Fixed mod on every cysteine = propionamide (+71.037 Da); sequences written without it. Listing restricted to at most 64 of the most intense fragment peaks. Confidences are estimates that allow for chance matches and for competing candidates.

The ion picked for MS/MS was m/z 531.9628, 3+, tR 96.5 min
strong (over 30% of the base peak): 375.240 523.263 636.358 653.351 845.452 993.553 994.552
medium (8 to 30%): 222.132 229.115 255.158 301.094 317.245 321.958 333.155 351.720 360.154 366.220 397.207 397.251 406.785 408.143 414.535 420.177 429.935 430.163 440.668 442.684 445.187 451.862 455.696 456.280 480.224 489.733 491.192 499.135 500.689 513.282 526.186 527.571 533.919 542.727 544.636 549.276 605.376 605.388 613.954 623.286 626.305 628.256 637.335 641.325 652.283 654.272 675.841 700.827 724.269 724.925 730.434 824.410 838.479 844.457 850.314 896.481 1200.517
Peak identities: 523.263 (y(4)), 636.358 (y(5)), 993.553 (y(8)), 845.452 (b(7)), 366.220 (y(6)-H2O++), 229.115 (b(2))
Ranked matches:
1) LDPFKPFIIFSNR | moderate

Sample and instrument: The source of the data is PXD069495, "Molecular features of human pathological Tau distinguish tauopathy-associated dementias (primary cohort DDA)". The material is from Homo sapiens. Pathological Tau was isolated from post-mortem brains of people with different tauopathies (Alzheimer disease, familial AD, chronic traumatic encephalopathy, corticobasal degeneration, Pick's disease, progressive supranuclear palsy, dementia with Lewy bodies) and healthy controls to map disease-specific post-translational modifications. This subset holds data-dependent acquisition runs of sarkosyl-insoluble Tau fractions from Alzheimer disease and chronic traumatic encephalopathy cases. Sample details: material: cerebral cortex; clinical group: Alzheimer disease; extract: sarkosyl-insoluble fraction. For digestion, trypsin was used. The spectra were recorded on timsTOF Pro.